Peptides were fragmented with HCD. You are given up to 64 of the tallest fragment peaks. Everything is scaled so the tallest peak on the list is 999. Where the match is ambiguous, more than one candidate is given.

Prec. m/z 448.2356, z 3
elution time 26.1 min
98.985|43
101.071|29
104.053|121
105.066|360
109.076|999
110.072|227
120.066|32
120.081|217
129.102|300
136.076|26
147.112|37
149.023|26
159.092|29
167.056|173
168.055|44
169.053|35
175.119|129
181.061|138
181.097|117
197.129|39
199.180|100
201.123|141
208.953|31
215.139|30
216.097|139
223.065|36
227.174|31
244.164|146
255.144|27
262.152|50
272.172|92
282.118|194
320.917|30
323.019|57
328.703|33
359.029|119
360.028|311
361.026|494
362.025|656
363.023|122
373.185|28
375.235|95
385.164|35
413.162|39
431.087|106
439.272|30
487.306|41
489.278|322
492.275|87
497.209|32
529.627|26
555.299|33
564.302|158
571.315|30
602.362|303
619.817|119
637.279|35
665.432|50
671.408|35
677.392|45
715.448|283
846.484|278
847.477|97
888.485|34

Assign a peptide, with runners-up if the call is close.
SQSGHMLLNLSR (99%)

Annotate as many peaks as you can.
ion	m/z
imm Q	101.071
imm M	104.053
imm H	110.072
y1	175.119
b2	216.097
y2	262.152
internal SGH	282.118
y3	375.235
internal SGHM	413.162
y4	489.278
y8++	492.275
b5	497.209
y10-H2O++	555.299
y10++	564.302
y5	602.362
y11-NH3++	619.817
y6	715.448
y7	846.484

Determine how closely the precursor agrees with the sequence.
Calculated m/z 448.2347 implies an error of +2.0 ppm.